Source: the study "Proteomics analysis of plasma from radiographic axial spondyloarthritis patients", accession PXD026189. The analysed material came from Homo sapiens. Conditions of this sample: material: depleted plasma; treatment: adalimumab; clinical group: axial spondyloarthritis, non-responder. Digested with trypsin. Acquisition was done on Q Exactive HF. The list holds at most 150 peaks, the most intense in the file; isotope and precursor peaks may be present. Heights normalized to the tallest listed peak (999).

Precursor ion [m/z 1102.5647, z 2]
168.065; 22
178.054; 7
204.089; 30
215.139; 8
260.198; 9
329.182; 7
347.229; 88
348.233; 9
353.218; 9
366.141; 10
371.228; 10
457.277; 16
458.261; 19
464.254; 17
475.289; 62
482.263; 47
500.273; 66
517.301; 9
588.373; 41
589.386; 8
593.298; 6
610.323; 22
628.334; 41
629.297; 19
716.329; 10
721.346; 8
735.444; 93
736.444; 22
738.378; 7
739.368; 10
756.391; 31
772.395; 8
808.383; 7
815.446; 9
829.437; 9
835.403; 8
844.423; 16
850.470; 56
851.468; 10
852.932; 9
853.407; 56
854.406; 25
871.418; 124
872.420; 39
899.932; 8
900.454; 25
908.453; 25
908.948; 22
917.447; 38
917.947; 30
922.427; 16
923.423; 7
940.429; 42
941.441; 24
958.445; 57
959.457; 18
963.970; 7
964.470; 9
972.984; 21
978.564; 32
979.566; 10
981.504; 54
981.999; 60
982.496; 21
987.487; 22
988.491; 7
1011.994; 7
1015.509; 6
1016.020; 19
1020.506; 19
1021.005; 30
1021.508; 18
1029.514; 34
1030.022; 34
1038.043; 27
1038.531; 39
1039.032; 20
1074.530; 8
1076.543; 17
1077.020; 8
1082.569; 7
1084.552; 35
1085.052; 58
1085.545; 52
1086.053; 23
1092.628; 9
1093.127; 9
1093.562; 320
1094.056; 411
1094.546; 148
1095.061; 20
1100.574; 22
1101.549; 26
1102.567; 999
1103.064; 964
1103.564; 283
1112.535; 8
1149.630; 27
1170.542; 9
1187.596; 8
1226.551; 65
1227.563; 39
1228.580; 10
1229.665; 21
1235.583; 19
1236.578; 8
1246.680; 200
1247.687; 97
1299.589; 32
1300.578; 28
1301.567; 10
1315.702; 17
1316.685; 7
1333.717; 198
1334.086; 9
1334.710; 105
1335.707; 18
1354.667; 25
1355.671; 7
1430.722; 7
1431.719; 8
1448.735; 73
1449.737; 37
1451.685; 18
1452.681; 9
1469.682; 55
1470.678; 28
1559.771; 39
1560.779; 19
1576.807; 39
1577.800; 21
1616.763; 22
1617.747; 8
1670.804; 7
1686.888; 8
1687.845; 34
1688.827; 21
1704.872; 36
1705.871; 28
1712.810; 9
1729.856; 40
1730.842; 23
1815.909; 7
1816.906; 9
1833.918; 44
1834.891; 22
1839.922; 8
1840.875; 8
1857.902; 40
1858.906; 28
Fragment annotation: 260.20 is y2, 347.23 is y3, 475.29 is y4, 588.37 is y5, 735.44 is y6, 850.47 is y7, 978.56 is y8, 1149.63 is y10, 1246.68 is y11, 1333.72 is y12, 1448.74 is y13, 1576.81 is y14, 1704.87 is y15, 852.93 is y15 2+, 1833.92 is y16, 917.45 is y16 2+, 981.50 is y17 2+, 1038.04 is y18 2+, 371.23 is b3, 500.27 is b4, 628.33 is b5, 756.39 is b6, 871.42 is b7, 958.45 is b8, 1112.54 is b10, 1354.67 is b12, 1469.68 is b13, 1616.76 is b14, 1729.86 is b15, 1857.90 is b16, 1029.51 is b18 2+, 457.28 is y4-H2O, 458.26 is y4-NH3, 1229.67 is y11-NH3, 1315.70 is y12-H2O, 1316.69 is y12-NH3, 1430.72 is y13-H2O, 1431.72 is y13-NH3, 1559.77 is y14-NH3, 1687.85 is y15-NH3, 844.42 is y15-NH3 2+, 1815.91 is y16-H2O, 908.45 is y16-H2O 2+, 353.22 is b3-H2O, 482.26 is b4-H2O, 610.32 is b5-H2O, 738.38 is b6-H2O, 739.37 is b6-NH3, 853.41 is b7-H2O, 940.43 is b8-H2O, 1451.69 is b13-H2O, 1712.81 is b15-NH3, 1840.88 is b16-NH3, 963.97 is b17-H2O 2+, 1020.51 is b18-H2O 2+, 1021.01 is b18-NH3 2+, 215.14 is a2, 1093.56 is parent-H2O 2+, 1102.57 is parent 2+, 329.18 is int. LQS, 348.23 is y3 iso1, 736.44 is y6 iso1, 851.47 is y7 iso1, 854.41 is b7-H2O iso1, 872.42 is b7 iso1, 908.95 is y16-H2O 2+ iso1, 917.95 is y16 2+ iso1, 959.46 is b8 iso1, 964.47 is b17-H2O 2+ iso1, 979.57 is y8 iso1, 982.00 is y17 2+ iso1, 982.50 is y17 2+ iso2, 1021.51 is b18-NH3 2+ iso1, 1030.02 is b18 2+ iso1, 1094.06 is parent-H2O 2+ iso1, 1103.06 is parent 2+ iso1, 1103.56 is parent 2+ iso2, 1247.69 is y11 iso1, 1334.71 is y12 iso1, 1335.71 is y12 iso2, 1355.67 is b12 iso1, 1449.74 is y13 iso1, 1452.68 is b13-H2O iso1, 1470.68 is b13 iso1, 1560.78 is y14-NH3 iso1, 1577.80 is y14 iso1, 1705.87 is y15 iso1, 1816.91 is y16-H2O iso1, 1858.91 is b16 iso1
Sequences that fit: {"ELKEQQDSPGNKDFLQSLK": 0.99}
Modifications: none | Formula: C95H154N26O34 | Intensity explained: 83% | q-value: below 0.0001 | From protein: Alpha-2-antiplasmin (SERPINF2, P08697) | Taxon: Homo sapiens | Neutral mass: 2203.115 Da